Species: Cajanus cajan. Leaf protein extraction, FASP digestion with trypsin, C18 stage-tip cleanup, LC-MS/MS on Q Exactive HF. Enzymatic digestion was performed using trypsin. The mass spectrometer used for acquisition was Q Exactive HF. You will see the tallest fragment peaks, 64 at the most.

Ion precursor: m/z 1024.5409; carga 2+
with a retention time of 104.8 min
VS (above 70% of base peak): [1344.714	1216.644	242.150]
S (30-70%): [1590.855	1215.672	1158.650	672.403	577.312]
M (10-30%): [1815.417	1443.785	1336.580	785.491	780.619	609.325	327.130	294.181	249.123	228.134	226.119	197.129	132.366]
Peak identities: 672.403 -> y6 | 785.491 -> y7 +L | 1158.650 -> y10 +PFE | 1215.672 -> y11 +G | 1344.714 -> y12 +E | 1443.785 -> y13 +V | 1590.855 -> y14 +F | 228.134 -> b2 +LN | 197.129 -> int PV | 249.123 -> int TF
Best hit: LNETFVEGPFELPVSTIR 0.90
Modified residues: none; Chemical formula: C94H146N22O29; Calculated monoisotopic mass: 2047.0626 Da; Error: +2.3 ppm; Explained intensity: 54%; Bonds covered: 8 of 17; Source protein: NAD(P)-binding domain-containing protein (KK1_042549, A0A151R149); Location: 412-429; Observed mass: 2047.067 Da; Order not shown by the fragments: L1-N2, E3-T4, P9-E11, P13-R18